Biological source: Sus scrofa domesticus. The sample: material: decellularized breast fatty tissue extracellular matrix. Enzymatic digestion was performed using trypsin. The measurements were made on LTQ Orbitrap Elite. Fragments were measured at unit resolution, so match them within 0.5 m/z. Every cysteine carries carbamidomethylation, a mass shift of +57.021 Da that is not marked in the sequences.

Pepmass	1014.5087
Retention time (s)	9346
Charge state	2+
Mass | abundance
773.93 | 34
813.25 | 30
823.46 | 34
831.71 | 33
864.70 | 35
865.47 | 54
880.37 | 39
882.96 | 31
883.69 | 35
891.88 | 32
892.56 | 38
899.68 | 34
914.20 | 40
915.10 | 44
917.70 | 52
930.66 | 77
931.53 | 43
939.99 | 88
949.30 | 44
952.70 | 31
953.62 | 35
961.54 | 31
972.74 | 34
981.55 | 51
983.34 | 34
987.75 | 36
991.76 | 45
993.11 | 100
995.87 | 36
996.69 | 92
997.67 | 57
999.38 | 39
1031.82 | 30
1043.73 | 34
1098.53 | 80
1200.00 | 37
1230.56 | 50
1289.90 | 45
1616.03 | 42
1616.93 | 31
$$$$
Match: TPVDPHAIVPSNTDFAFSL (moderate)
Measured neutral mass: 2027.003 Da
Assigned peaks:
m/z 1098.53: y10
m/z 1616.03: y15
m/z 930.66: b9
m/z 931.53: b9 iso1
m/z 1616.93: y15 iso1